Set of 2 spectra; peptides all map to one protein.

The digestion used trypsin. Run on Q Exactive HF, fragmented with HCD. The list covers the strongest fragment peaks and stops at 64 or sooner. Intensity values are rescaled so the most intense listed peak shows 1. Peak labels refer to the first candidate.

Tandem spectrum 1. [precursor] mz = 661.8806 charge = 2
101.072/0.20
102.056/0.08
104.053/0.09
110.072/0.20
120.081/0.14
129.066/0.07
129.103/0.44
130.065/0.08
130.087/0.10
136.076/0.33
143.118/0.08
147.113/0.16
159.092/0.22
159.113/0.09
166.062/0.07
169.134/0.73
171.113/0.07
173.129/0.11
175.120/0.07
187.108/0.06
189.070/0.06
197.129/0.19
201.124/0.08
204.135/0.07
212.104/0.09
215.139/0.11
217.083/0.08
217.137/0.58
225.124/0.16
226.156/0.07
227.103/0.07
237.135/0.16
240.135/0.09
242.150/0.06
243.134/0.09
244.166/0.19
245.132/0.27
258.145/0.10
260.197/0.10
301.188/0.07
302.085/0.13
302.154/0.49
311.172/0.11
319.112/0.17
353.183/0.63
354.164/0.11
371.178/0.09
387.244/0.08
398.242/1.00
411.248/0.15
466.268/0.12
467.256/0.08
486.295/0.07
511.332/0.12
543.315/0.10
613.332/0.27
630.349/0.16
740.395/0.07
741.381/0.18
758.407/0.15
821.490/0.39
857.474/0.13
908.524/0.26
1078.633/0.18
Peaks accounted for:
* 147.113 = y1
* 244.166 = y2
* 301.188 = y3
* 398.242 = y4
* 821.490 = y8
* 411.248 = y8++
* 908.524 = y9
* 1078.633 = y11
* 245.132 = b2
* 302.154 = b3
* 129.103 = y1-H2O
* 130.087 = y1-NH3
* 226.156 = y2-H2O
* 217.137 = a2
* 240.135 = int. GLS-H2O
* 258.145 = int. GLS
* 311.172 = int. PNV
* 104.053 = imm(M)
Likeliest peptide: LMGLSPNVLPGPK (confidence 0.99)

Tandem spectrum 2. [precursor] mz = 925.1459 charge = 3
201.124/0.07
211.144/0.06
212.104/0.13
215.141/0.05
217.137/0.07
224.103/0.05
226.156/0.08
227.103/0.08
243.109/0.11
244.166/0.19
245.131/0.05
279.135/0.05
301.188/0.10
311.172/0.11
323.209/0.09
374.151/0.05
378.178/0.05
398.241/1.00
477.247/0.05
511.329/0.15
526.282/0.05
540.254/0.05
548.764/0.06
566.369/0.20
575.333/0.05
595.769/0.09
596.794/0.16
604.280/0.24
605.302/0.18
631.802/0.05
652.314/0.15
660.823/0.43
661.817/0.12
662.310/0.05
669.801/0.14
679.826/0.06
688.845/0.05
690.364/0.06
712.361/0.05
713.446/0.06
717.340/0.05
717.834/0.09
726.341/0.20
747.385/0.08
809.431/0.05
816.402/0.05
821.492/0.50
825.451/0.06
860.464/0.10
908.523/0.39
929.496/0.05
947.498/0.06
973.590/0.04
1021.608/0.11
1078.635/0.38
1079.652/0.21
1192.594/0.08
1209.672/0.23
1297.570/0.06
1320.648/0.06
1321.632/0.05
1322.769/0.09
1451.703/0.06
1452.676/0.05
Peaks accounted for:
* 244.166 = y2
* 301.188 = y3
* 398.241 = y4
* 511.329 = y5
* 821.492 = y8
* 908.523 = y9
* 1021.608 = y10
* 1078.635 = y11
* 1209.672 = y12
* 1322.769 = y13
* 211.144 = b2
* 575.333 = b5
* 690.364 = b6
* 747.385 = b7
* 860.464 = b8
* 947.498 = b9
* 1192.594 = b11
* 596.794 = b11++
* 1320.648 = b12
* 660.823 = b12++
* 1451.703 = b13
* 726.341 = b13++
* 226.156 = y2-H2O
* 929.496 = b9-H2O
* 652.314 = b12-NH3++
* 717.340 = b13-H2O++
* 717.834 = b13-NH3++
* 201.124 = int. LS
* 212.104 = int. PN
* 217.137 = int. ML-CO
* 243.109 = int. NQ
* 245.131 = int. ML
* 311.172 = int. PNV
* 374.151 = int. MNQ
Likeliest peptide: IPVHQN[Deamidated]GLSMNQMLMGLSPNVLPGPK (confidence 0.98)

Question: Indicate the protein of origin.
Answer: Dachshund homolog 1 (DACH1, Q9UI36).

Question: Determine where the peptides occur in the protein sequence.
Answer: IPVHQNGLSMNQMLMGLSPNVLPGPK (530-555), LMGLSPNVLPGPK (543-555).

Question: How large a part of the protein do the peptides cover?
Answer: 26 of 758 residues covered (3%).